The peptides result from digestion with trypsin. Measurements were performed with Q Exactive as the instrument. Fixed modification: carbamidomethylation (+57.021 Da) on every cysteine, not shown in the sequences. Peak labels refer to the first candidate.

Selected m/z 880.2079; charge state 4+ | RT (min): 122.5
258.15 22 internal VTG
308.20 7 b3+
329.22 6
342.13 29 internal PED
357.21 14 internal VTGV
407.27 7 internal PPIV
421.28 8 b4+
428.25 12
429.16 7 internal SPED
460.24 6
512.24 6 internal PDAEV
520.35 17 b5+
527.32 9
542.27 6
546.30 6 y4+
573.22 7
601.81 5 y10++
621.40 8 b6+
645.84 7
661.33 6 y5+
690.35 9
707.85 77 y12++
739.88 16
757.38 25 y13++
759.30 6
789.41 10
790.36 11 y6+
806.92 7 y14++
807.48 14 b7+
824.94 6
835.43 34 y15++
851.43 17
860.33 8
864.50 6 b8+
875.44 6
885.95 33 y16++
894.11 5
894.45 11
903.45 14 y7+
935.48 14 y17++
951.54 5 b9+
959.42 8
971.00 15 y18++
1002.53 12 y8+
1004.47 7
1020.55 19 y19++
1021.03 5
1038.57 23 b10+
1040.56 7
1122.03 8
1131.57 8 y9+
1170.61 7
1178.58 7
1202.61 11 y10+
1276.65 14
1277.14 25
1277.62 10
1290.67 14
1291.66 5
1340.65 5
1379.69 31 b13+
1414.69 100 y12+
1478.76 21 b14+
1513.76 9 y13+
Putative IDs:
1. LPPIVTWGSSPEDVVAVTGVVPDAEVIEDENKR: 90%
2. PLPIVTWGSSPEDVVAVTGVVPDAEVIEDENKR: 10%
These differ by one swap of neighbours.
Modifications: none | Cleavages seen: 24 of 32 | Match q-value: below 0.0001 | Precursor neutral mass: 3516.802 Da